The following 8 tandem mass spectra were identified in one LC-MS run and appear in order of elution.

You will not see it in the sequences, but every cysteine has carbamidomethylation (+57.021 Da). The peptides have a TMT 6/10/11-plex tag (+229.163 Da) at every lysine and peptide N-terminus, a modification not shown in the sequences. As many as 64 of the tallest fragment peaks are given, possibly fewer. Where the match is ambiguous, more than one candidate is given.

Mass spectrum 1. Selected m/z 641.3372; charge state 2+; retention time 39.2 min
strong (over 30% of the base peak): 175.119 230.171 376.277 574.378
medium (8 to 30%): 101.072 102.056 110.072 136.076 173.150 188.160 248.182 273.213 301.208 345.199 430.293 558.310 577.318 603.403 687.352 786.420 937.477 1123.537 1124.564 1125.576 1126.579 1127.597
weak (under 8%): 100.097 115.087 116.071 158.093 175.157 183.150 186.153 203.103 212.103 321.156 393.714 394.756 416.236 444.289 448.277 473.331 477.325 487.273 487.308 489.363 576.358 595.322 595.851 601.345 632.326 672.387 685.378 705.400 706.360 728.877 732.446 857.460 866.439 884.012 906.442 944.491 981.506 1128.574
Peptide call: DAAAEVASYR
Estimated probability: 99%
Alternative assignments: n/a
Elemental formula: C52[13C]4H89N14[15N]O19; Mass error: +2.7 ppm
Matched peaks: {"102.056": "Imm-E", "136.076": "Imm-Y", "158.093": "y1-NH3", "175.119": "y1", "230.171": "intact tag", "321.156": "y2-NH3", "345.199": "b1", "416.236": "b2", "487.273": "b3", "558.310": "b4", "595.322": "y5", "632.326": "precursor-H2O^2", "687.352": "b5", "706.360": "y6-H2O", "786.420": "b6", "857.460": "b7", "866.439": "y8", "937.477": "y9", "944.491": "b8"}

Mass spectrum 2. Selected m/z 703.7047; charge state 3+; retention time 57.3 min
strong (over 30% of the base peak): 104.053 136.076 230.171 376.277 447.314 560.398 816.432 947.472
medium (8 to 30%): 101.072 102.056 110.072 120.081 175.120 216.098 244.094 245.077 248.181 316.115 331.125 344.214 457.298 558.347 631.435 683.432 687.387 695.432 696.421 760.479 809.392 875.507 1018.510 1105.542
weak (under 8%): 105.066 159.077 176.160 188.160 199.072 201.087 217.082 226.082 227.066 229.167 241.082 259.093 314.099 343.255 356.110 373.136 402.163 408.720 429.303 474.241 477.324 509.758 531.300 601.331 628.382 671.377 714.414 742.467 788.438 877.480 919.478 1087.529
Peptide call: NLTEEMASQDEAIAK via the M+1 peak
Estimated probability: 99%
Alternative assignments: n/a
Elemental formula: C83[13C]8H152N20[15N]2O32S
Matched peaks: {"101.072": "Imm-Q", "102.056": "Imm-E", "104.053": "Imm-M", "159.077": "internal-AS", "201.087": "internal-EA", "216.098": "internal-SQ", "217.082": "internal-DE-CO", "227.066": "internal-DE-H2O", "230.171": "intact tag", "241.082": "internal-EE-H2O", "244.094": "internal-QD", "245.077": "internal-DE", "259.093": "internal-EE", "316.115": "internal-DEA", "331.125": "internal-SQD", "344.214": "b1", "373.136": "internal-QDE", "376.277": "y1", "402.163": "internal-ASQD", "429.303": "a2", "447.314": "y2", "457.298": "b2", "558.347": "b3", "560.398": "y3", "631.435": "y4", "687.387": "b4", "742.467": "y5-H2O", "760.479": "y5", "788.438": "a5", "816.432": "b5", "875.507": "y6", "919.478": "a6", "947.472": "b6", "1018.510": "b7", "1087.529": "b8-H2O", "1105.542": "b8"}

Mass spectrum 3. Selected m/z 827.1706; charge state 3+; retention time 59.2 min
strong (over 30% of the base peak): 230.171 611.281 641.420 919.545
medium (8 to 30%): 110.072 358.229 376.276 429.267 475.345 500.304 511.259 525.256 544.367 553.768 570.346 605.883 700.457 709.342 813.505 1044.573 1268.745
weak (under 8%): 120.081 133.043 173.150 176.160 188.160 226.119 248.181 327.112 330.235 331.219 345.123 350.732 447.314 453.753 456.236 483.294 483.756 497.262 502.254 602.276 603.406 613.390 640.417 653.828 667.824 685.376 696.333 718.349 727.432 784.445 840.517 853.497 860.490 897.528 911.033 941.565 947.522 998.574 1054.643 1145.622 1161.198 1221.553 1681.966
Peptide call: QAALNLTIVDKPDPPAK via the M+1 peak
Estimated probability: 99%
Alternative assignments: n/a
Elemental formula: C104[13C]12H195N24[15N]3O31
Matched peaks: {"230.171": "intact tag", "330.235": "a1", "358.229": "b1", "376.276": "y1", "429.267": "b2", "447.314": "y2", "500.304": "b3", "544.367": "y3", "570.346": "internal-DKP", "605.883": "y7^2", "613.390": "b4", "641.420": "y4", "685.376": "internal-DKPD", "727.432": "b5", "813.505": "b11^2", "840.517": "b6", "853.497": "y6", "911.033": "b13-NH3^2", "919.545": "b13^2", "941.565": "b7", "1054.643": "b8", "1268.745": "b10"}

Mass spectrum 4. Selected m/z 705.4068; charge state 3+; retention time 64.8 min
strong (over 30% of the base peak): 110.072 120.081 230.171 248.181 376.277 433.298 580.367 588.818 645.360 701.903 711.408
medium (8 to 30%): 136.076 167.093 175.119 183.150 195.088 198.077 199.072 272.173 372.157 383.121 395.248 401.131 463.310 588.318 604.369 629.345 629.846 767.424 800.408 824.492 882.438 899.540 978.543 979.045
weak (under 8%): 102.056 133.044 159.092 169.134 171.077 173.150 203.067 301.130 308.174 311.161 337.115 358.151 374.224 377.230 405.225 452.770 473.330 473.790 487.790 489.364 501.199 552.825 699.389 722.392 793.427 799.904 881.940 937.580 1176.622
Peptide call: SKDNASDLLMFGK via the M+1 peak
Estimated probability: 99%
Alternative assignments: n/a
Elemental formula: C85[13C]12H160N19[15N]3O27S
Matched peaks: {"120.081": "Imm-F", "203.067": "internal-SD", "230.171": "intact tag", "376.277": "y1", "395.248": "b3^2", "433.298": "y2", "487.790": "b5^2", "580.367": "y3", "588.818": "b7^2", "645.360": "b8^2", "699.389": "precursor-NH3^3", "701.903": "b9^2", "711.408": "y4", "767.424": "b10^2", "824.492": "y5", "937.580": "y6", "1176.622": "b7"}

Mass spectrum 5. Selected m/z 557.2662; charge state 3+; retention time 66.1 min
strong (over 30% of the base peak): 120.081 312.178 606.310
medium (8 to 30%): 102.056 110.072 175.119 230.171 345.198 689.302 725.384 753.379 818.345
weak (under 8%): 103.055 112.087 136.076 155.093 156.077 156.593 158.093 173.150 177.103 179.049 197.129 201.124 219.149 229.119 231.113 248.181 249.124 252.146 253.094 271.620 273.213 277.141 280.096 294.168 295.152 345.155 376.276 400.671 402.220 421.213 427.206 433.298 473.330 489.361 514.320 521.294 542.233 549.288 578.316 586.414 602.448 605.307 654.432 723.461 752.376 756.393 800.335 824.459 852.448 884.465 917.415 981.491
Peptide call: N(deam)GFGFVEFDDHR
Estimated probability: 99%
Alternative assignments: n/a
Elemental formula: C73[13C]4H105N18[15N]O23; Mass error: +1.9 ppm
Matched peaks: {"102.056": "Imm-E", "110.072": "Imm-H", "112.087": "Imm-R-NH3", "120.081": "Imm-F", "156.593": "y2^2", "158.093": "y1-NH3", "175.119": "y1", "201.124": "internal-VE-CO", "229.119": "internal-VE", "230.171": "intact tag", "253.094": "internal-DH", "271.620": "y4^2", "294.168": "y2-H2O", "295.152": "y2-NH3", "312.178": "y2", "345.155": "y5^2", "345.198": "b1", "400.671": "y6-H2O^2", "402.220": "b2", "427.206": "y3", "521.294": "a3", "542.233": "y4", "549.288": "b3", "578.316": "a4", "606.310": "b4", "689.302": "y5", "725.384": "a5", "753.379": "b5", "800.335": "y6-H2O", "818.345": "y6", "852.448": "b6", "917.415": "y7", "981.491": "b7"}

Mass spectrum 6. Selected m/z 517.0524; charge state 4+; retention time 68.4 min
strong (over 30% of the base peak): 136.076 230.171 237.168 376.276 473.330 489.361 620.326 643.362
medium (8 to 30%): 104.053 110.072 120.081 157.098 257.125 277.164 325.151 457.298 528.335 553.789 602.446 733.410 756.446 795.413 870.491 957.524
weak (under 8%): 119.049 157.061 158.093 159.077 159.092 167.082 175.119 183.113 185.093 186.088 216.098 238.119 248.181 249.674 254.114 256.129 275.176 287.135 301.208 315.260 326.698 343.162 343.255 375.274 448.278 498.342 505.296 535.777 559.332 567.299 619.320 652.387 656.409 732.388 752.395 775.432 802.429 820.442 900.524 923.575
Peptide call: LNADINSPSASYILK via the M+1 peak
Estimated probability: 99%
Alternative assignments: n/a
Elemental formula: C87[13C]8H156N20[15N]2O28
Matched peaks: {"136.076": "Imm-Y", "230.171": "intact tag", "238.119": "internal-PSA-H2O", "256.129": "internal-PSA", "315.260": "a1", "343.162": "internal-DIN", "343.255": "b1", "376.276": "y1", "457.298": "b2", "489.361": "y2", "528.335": "b3", "602.446": "y3", "643.362": "b4", "756.446": "b5", "870.491": "b6", "923.575": "y6", "957.524": "b7"}

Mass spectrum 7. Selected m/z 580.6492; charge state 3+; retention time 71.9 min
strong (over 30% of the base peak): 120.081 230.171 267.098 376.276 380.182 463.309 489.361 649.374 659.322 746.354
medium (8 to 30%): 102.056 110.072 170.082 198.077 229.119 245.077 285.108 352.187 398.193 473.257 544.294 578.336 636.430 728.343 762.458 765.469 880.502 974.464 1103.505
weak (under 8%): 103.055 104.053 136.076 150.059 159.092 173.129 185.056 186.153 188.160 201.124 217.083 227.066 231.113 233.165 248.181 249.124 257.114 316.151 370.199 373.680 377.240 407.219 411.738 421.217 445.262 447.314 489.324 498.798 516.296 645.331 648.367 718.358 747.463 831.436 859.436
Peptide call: GGEADSLDEFLK via the M+1 peak
Estimated probability: 99%
Alternative assignments: n/a
Elemental formula: C71[13C]8H125N15[15N]2O26
Matched peaks: {"102.056": "Imm-E", "120.081": "Imm-F", "173.129": "internal-SL-CO", "201.124": "internal-SL", "217.083": "internal-DE-CO", "227.066": "internal-DE-H2O", "229.119": "internal-LD", "230.171": "intact tag", "245.077": "internal-DE", "316.151": "internal-DSL", "376.276": "y1", "445.262": "a3", "473.257": "b3", "489.361": "y2", "516.296": "a4", "544.294": "b4", "636.430": "y3", "659.322": "b5", "718.358": "y11-NH3^2", "728.343": "b6-H2O", "746.354": "b6", "747.463": "y4-H2O", "765.469": "y4", "859.436": "b7", "880.502": "y5", "974.464": "b8", "1103.505": "b9"}

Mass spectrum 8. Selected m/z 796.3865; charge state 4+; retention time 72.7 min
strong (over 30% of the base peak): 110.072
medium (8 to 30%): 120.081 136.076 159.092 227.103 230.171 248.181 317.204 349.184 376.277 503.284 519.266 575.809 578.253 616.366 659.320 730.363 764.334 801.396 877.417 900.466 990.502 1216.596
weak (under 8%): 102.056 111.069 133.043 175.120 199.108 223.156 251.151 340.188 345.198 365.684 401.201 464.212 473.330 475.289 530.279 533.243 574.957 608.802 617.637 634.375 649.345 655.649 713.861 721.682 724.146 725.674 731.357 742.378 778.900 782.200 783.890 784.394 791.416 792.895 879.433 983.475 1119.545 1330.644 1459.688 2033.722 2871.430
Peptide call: DNAEAAVHIFEGTHENPELIWNDSSR via the M+2 peak
Estimated probability: 99%
Alternative assignments: n/a
Elemental formula: C135[13C]4H207N38[15N]O47
Matched peaks: {"102.056": "Imm-E", "110.072": "Imm-H", "120.081": "Imm-F", "159.092": "Imm-W", "175.120": "y1", "199.108": "internal-PE-CO", "223.156": "internal-HI-CO", "227.103": "internal-PE", "230.171": "intact tag", "251.151": "internal-HI", "317.204": "a1", "340.188": "internal-PEL", "345.198": "b1", "349.184": "y3", "464.212": "y4", "519.266": "b8^2", "530.279": "b3", "575.809": "b9^2", "578.253": "y5", "608.802": "y10^2", "617.637": "b15^3", "649.345": "b10^2", "655.649": "b16^3", "659.320": "b4", "713.861": "b11^2", "730.363": "b5", "742.378": "b12^2", "764.334": "y6", "783.890": "b13-H2O^2", "784.394": "b13-NH3^2", "792.895": "b13^2", "801.396": "b6", "877.417": "y7", "900.466": "b7", "990.502": "y8", "1119.545": "y9", "1216.596": "y10", "1330.644": "y11", "1459.688": "y12"}

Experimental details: Organism(s): Oreochromis niloticus niloticus. The sample: fraction: 5. Proteolysis: trypsin. Fragmentation: HCD; instrument: Q Exactive.